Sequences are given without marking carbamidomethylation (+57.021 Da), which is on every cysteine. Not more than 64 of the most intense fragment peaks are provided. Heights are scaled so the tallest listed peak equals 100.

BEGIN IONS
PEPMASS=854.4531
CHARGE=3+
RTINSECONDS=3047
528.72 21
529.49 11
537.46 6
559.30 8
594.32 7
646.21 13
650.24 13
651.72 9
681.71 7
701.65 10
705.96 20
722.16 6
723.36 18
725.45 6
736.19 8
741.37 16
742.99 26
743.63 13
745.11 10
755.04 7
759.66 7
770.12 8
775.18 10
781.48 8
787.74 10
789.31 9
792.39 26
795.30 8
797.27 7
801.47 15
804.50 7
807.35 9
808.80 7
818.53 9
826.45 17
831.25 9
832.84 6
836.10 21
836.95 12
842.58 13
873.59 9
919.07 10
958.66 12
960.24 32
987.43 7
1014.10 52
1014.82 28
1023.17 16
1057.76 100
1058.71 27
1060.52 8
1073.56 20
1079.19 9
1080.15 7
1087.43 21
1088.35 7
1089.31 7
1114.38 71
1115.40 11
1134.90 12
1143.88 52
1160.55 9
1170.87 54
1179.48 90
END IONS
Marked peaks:
y(6)+	646.21
y(9)+ +SNL	960.24
y(10)+ +L	1073.56
b(9)+	1060.52
b(11)++ +IE	651.72
b(12)++ +V	701.65
b(13)++ +S	745.11
b(14)++ +L	801.47
b(17)++ +SNL	958.66
b(18)++ +E	1023.17
b(19)++ +E	1087.43
b(20)++ +I	1143.88
b(21)++ +A	1179.48
y(7)-H2O+	741.37
b(18)-H2O++	1014.10
y(11)+ or y(21)++	1160.55
Rank 1: KLTEEM[+15.9949]IAQIEVSLSNLEEIAGK
Posterior probability: 99%
Competing matches: none
Modifications: oxidation on M6
Calculated monoisotopic mass: 2560.3306 Da
Precursor error: +2.7 ppm
Matched intensity: 34%
Bond coverage: 10 of 22
Protein match: Pyruvate, phosphate dikinase (ppdK, A0A136WJ78)
Protein's organism: Anaerotignum neopropionicum
Measured neutral mass: 2560.337 Da
Order taken from the database: K1-Q9, I10-E11, S15-L17, G22-K23

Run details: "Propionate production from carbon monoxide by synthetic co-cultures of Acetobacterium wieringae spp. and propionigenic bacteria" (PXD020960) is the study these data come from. Organisms in this study: Acetobacterium wieringae and Anaerotignum neopropionicum DSM 3847. The protease here was trypsin. The instrument in this experiment was LTQ Orbitrap; ions were fragmented by CID. Expect fragment mass errors of up to 0.5 m/z.